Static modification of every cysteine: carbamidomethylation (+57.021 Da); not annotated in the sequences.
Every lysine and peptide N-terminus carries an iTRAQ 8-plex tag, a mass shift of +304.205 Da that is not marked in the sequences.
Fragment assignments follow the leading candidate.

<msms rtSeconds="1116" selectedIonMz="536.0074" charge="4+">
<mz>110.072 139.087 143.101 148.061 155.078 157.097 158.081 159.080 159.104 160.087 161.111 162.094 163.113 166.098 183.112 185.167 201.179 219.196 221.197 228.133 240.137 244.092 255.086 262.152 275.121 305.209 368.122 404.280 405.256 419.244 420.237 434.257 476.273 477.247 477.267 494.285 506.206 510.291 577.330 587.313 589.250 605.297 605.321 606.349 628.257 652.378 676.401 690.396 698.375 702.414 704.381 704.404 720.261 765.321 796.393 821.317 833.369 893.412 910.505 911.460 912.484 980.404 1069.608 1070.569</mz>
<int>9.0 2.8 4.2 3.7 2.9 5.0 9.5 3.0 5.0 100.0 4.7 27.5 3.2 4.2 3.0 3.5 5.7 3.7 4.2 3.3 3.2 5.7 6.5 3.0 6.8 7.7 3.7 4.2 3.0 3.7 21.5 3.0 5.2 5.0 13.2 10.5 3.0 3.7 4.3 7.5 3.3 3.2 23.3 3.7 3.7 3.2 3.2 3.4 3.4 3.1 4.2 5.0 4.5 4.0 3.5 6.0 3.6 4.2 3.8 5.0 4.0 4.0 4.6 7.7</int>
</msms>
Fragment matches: 110.072 (immonium H); 148.061 (y1); 368.122 (int. HDD); 420.237 (b1); 477.267 (b2); 577.330 (a3); 587.313 (b3-H2O); 605.321 (b3); 628.257 (y5); 704.381 (b4); 765.321 (y6); 980.404 (y8)
Top candidate: DGQVINETSQHHDDLE 0.99
Calculated monoisotopic mass: 2139.9976 Da
Precursor mass error: +1.4 ppm
Intensity explained: 23%
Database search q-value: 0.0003
From protein: Vimentin (Vim, P20152)
Location: 451-466
Neutral mass: 2140.000 Da

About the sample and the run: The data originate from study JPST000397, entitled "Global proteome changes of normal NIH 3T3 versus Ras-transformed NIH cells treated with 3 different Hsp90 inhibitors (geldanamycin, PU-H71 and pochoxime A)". Species: Mus musculus. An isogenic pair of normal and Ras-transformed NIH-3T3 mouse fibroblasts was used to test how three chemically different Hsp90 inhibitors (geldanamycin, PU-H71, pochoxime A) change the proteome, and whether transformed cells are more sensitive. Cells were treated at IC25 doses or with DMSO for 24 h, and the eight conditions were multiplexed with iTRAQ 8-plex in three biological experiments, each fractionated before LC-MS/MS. The sample was digested using trypsin. The instrument was TripleTOF 5600.